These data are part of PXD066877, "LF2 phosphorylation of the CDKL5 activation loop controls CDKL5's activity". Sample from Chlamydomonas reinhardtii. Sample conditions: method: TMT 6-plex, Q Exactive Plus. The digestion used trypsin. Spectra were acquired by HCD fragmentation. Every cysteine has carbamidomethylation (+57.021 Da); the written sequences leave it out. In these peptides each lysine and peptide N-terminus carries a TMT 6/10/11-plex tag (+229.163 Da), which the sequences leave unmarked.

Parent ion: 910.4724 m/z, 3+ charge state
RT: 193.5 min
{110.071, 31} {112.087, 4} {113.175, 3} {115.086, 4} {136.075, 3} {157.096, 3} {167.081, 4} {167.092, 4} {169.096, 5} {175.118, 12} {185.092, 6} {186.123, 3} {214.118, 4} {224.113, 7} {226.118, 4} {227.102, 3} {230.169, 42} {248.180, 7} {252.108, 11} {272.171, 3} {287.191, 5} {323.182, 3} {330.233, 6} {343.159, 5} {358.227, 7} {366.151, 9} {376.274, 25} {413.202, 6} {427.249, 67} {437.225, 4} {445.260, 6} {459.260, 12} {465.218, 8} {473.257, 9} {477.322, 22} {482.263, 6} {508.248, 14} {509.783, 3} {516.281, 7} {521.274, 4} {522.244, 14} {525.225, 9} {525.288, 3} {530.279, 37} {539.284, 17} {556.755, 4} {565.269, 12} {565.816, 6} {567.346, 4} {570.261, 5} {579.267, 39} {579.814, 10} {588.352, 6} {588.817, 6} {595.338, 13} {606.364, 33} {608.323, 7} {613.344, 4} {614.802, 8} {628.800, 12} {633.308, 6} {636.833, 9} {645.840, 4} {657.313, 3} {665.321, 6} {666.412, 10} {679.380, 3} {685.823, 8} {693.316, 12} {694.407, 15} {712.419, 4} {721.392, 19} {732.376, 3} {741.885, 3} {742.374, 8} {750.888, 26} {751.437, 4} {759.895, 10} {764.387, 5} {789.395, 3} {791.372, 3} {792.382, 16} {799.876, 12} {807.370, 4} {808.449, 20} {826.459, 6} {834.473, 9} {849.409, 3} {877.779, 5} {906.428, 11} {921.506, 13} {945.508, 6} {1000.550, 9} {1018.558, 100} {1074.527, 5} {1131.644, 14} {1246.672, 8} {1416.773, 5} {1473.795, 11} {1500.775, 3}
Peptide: GAS[Phospho]PAVGGHNVGGLDIPSLDETK [99%]
Elemental formula: C109[13C]8H192N29[15N]2O41P
Monoisotopic mass: 2728.3839 Da
Error: +4.2 ppm
Residues whose order the peaks leave open: P4-A5
Annotated peaks: 110.071 = imm(H), 157.096 = int. VG, 167.081 = int. PS-H2O, 169.096 = int. PA, 185.092 = int. PS, 186.123 = int. NV-CO, 214.118 = int. NV, 224.113 = int. HN-CO, 230.169 = cleaved tag, 252.108 = int. HN, 287.191 = b1, 330.233 = a2, 343.159 = int. GGLD, 358.227 = b2, 366.151 = int. GGHN, 376.274 = y1, 413.202 = int. DIPS, 427.249 = b3-H3PO4, 473.257 = b9-H3PO4++, 477.322 = y2, 509.783 = y7++, 522.244 = b9++, 525.225 = b3, 530.279 = b10-H3PO4++, 570.261 = b10-H2O++, 579.267 = b10++, 579.814 = b11-H3PO4++, 588.352 = y3-H2O, 595.338 = b5-H3PO4, 606.364 = y3, 608.323 = b12-H3PO4++, 628.800 = b11++, 636.833 = b13-H3PO4++, 657.313 = b12++, 665.321 = a5, 685.823 = b13++, 693.316 = b5, 694.407 = b6-H3PO4, 721.392 = y4, 750.888 = b15-H3PO4++, 764.387 = a6, 792.382 = b6, 799.876 = b15++, 808.449 = b8-H3PO4, 834.473 = y5, 849.409 = b7, 906.428 = b8, 921.506 = y6, 945.508 = b9-H3PO4, 1000.550 = y7-H2O, 1018.558 = y7, 1131.644 = y8, 1246.672 = y9, 1416.773 = y11, 1473.795 = y12, 1500.775 = b15-H3PO4